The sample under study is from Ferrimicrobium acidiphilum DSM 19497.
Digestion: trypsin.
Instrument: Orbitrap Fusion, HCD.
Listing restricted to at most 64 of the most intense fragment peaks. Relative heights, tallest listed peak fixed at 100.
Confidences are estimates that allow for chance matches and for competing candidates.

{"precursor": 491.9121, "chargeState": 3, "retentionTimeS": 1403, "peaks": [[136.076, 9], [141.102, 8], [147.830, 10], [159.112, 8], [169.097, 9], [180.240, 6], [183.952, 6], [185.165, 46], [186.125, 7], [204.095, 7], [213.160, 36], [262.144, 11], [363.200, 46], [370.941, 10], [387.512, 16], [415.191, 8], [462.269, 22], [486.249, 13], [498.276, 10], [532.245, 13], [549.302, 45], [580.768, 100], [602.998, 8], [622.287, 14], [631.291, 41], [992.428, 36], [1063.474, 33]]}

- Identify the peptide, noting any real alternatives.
    VLTPADESYHVDK, firm

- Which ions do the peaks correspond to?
  262.144 is y2+, 498.276 is y4+, 992.428 is y8+, 1063.474 is y9+, 532.245 is y9++, 580.768 is y10++, 387.512 is y10+++, 631.291 is y11++, 213.160 is b2+, 622.287 is y11-H2O++, 185.165 is a2+, 141.102 is int(PA-CO), 169.097 is int(PA), 136.076 is immonium Y